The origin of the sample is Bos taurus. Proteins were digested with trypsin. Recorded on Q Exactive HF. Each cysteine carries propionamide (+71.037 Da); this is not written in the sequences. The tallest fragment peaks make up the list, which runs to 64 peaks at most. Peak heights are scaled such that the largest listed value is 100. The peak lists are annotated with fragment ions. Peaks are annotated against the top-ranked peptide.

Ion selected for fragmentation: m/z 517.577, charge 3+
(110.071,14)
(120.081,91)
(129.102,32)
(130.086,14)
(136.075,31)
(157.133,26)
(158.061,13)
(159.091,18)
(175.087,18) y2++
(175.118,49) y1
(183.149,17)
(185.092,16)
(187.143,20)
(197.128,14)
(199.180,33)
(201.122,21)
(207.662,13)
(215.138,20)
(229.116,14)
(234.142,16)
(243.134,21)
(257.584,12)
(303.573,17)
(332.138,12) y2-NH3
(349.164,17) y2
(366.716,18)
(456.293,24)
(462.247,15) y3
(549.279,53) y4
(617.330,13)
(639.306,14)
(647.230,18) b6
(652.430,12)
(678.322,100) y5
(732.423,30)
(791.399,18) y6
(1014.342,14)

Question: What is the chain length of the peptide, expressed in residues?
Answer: The peptide is 13 residues long.

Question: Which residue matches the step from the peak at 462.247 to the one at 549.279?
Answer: Measured gap 87.032 versus residue mass 87.032: a match to serine (S).

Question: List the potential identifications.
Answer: MEEADALIESLCR
Probability correct: 0.99
Could also be: none

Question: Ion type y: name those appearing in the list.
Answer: y1, y2, y3, y4, y5 and y6.

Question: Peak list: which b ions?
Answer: b6.

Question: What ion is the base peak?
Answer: m/z 678.322 corresponds to y5, i.e. the last 5 residues (ESLCR), charge 1+.